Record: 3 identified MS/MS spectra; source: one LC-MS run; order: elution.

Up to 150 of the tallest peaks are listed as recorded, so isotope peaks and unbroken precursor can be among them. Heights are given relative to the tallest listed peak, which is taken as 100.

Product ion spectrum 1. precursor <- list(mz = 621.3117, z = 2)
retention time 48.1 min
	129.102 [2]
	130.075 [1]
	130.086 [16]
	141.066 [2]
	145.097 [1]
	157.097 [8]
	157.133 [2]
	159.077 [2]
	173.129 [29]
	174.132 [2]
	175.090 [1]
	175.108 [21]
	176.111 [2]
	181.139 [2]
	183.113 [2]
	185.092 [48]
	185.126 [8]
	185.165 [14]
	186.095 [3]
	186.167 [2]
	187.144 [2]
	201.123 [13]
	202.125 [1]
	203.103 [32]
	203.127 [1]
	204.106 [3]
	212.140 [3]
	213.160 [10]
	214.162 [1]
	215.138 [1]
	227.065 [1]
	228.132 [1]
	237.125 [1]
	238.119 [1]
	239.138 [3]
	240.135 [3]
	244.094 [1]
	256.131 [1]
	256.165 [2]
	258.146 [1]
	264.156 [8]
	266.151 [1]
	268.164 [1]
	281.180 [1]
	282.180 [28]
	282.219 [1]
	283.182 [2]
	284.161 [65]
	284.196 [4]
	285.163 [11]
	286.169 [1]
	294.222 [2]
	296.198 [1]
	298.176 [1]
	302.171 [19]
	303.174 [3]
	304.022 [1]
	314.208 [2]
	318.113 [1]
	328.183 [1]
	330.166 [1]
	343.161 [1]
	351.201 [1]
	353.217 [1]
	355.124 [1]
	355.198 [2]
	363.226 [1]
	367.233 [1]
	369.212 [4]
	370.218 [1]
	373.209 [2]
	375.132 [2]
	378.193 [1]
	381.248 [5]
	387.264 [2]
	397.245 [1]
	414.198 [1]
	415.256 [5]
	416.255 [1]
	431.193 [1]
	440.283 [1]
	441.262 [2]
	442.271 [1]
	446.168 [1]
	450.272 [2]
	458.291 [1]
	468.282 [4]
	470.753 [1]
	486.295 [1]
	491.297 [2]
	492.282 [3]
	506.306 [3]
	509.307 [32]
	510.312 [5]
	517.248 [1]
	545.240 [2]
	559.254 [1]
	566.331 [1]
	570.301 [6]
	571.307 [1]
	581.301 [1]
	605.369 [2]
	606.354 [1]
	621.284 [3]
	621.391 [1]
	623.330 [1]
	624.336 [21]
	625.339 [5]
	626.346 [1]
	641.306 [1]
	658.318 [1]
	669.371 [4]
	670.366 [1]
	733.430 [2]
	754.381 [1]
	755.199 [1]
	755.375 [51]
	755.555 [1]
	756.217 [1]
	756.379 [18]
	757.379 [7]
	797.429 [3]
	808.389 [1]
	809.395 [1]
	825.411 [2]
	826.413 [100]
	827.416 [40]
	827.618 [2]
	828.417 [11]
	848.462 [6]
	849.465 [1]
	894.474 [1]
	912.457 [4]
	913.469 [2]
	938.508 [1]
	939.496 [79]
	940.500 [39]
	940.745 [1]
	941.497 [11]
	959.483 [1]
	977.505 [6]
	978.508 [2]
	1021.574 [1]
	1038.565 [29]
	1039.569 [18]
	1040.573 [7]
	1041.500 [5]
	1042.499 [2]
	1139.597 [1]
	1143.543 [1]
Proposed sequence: SLEDQVEM[Oxidation]LR[Label:13C(6)] (probable, 90%)
Mods: oxidation on M8 and a heavy SILAC label on R10
Molecular formula: C44[13C]6H86N14O20S
Calculated monoisotopic mass: 1240.6065 Da
Explained intensity: 12%
Order not fixed by the main ion series: S1-L2
Peaks accounted for:
173.129 a2
174.132 a2 13C
181.139 y1
183.113 b2-18
201.123 b2
202.125 b2 13C
294.222 y2
302.171 a3
303.174 a3 13C
330.166 b3
441.262 y3
506.306 y4-64
570.301 y4
571.307 y4 13C
605.369 y5-64
669.371 y5
733.430 y6-64
797.429 y6
848.462 y7-64
849.465 y7-64 13C
912.457 y7
913.469 y7 13C
977.505 y8-64
978.508 y8-64 13C
1041.500 y8
1042.499 y8 13C

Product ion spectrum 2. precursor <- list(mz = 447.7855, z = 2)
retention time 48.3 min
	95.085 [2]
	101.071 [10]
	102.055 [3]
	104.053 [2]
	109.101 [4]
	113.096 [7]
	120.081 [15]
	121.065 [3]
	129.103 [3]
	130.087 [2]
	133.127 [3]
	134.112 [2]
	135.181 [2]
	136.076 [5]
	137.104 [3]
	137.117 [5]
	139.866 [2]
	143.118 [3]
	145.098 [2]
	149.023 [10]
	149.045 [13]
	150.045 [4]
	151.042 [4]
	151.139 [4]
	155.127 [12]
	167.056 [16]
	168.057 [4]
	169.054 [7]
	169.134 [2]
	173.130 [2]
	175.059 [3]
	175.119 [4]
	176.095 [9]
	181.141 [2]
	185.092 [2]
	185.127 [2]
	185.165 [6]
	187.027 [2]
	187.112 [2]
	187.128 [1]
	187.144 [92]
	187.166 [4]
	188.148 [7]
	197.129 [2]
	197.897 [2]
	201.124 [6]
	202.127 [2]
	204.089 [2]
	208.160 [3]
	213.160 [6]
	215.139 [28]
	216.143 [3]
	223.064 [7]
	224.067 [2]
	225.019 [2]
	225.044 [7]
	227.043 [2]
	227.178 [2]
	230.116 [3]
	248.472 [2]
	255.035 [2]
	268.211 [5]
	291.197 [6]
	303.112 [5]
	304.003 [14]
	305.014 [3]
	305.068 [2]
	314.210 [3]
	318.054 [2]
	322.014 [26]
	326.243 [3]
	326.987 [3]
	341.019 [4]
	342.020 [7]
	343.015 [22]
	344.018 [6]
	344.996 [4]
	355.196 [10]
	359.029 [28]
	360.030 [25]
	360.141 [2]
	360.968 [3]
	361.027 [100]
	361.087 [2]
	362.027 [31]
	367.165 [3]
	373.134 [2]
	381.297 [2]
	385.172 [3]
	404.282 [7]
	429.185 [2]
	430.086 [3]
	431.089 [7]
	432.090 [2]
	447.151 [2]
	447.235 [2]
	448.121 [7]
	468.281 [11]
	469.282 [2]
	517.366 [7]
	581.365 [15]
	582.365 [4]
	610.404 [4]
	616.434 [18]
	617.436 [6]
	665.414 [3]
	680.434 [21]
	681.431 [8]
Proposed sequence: TLVLLM[Oxidation]GK[Label:2H(4)] (secure, 99%)
Mods: oxidation on M6 and a SILAC label on K8
Molecular formula: C40H71[2H]4N9O11S
Calculated monoisotopic mass: 893.5558 Da
Explained intensity: 31%
Order not fixed by the main ion series: T1-L2
Peaks accounted for:
104.053 Imm-M
133.127 y1-18
134.112 y1-17
151.139 y1
187.144 a2
188.148 a2 13C
197.129 b2-18
208.160 y2
215.139 b2
216.143 b2 13C
291.197 y3-64
314.210 b3
326.243 int(LVL)
355.196 y3
404.282 y4-64
468.281 y4
469.282 y4 13C
517.366 y5-64
581.365 y5
582.365 y5 13C
616.434 y6-64
617.436 y6-64 13C
680.434 y6

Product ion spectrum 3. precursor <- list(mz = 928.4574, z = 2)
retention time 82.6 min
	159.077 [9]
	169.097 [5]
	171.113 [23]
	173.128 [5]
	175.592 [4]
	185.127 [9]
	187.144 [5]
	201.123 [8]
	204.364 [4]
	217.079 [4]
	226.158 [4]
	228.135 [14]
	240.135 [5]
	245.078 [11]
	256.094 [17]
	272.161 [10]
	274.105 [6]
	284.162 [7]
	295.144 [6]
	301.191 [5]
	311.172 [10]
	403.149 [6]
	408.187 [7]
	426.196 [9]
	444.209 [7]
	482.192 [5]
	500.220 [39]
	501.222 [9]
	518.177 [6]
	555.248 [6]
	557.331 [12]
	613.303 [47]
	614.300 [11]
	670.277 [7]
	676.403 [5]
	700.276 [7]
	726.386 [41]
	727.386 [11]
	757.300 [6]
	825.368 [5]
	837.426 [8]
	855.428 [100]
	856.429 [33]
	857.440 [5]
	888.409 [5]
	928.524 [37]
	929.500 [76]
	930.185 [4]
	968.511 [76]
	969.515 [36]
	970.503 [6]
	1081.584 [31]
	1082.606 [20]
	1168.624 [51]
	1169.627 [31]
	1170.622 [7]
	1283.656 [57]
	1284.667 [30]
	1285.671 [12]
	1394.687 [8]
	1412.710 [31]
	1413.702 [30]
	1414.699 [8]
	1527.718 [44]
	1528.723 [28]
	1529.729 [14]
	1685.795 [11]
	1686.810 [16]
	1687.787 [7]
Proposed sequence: GLGTDEDSLIEIIC[+125.0477]SR[+10.0083] (probable, 90%)
Peaks accounted for:
159.077 int(GT)
171.113 b2
173.128 int(SL-28)
185.127 y1
201.123 int(SL)
228.135 b3
245.078 int(DE)
256.094 int(GTD-18)
272.161 y2
274.105 int(GTD)
311.172 b4-18
403.149 int(GTDE)
426.196 b5-18
444.209 b5
500.220 y3
501.222 y3 13C
555.248 b6-18
613.303 y4
670.277 b7-18
726.386 y5
727.386 y5 13C
757.300 b8-18
837.426 y6-18
855.428 y6
856.429 y6 13C
888.409 b9
968.511 y7
969.515 y7 13C
1081.584 y8
1168.624 y9
1169.627 y9 13C
1170.622 y9 13C2
1283.656 y10
1284.667 y10 13C
1285.671 y10 13C2
1394.687 y11-18
1412.710 y11
1413.702 y11 13C
1414.699 y11 13C2
1527.718 y12
1528.723 y12 13C
1529.729 y12 13C2
1685.795 y14
1686.810 y14 13C

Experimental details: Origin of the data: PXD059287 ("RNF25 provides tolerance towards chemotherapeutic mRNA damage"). The sample is from Homo sapiens. The study asks how cells tolerate RNA damage caused by the chemotherapeutic nucleoside analogue azacytidine, and identifies RNF25 as a resistance factor and GCN1/GCN2 as mediators of the integrated stress response. Triple-SILAC-labelled HAP1 cells of different genotypes (control AAVS, RNF25, GCN1 or GCN2 knockout) were treated with cytidine or azacytidine for 4 hours. Labels were pooled, and ubiquitylome (diGly) and phosphoproteome enrichments were analysed. Sample details: strain: HAP1; material: cells; dose: 5 µM; time: 4 hours; extract: diGly (ubiquitin remnant) peptide enrichment. The enzyme used for digestion was trypsin. Mass spectrometer: Q Exactive Plus. Fragmentation method: HCD.